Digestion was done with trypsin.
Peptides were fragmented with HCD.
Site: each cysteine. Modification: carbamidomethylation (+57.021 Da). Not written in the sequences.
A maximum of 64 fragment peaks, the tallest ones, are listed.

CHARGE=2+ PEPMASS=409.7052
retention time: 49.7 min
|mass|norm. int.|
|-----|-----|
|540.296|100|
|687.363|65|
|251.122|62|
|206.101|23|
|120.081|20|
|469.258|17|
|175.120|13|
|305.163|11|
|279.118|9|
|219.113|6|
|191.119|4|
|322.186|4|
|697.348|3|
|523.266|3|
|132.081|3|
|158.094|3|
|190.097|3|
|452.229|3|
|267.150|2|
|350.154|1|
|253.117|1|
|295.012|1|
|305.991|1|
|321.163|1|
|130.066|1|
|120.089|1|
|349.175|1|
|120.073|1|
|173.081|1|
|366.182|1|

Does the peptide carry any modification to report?
No modification to report.

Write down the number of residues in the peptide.
Length: 6 residues.

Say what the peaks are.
{"175.120": "y1", "322.186": "y2", "469.258": "y3", "540.296": "y4", "687.363": "y5", "279.118": "b2", "350.154": "b3", "158.094": "y1-NH3", "305.163": "y2-NH3", "452.229": "y3-NH3", "523.266": "y4-NH3", "251.122": "a2", "191.119": "internal FA-CO", "219.113": "internal FA", "366.182": "internal FAF", "120.081": "imm F"}

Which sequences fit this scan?
MFAFFR
ID confidence: very strong, 99%

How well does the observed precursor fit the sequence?
Error in ppm: +1.6 (calculated m/z 409.7045).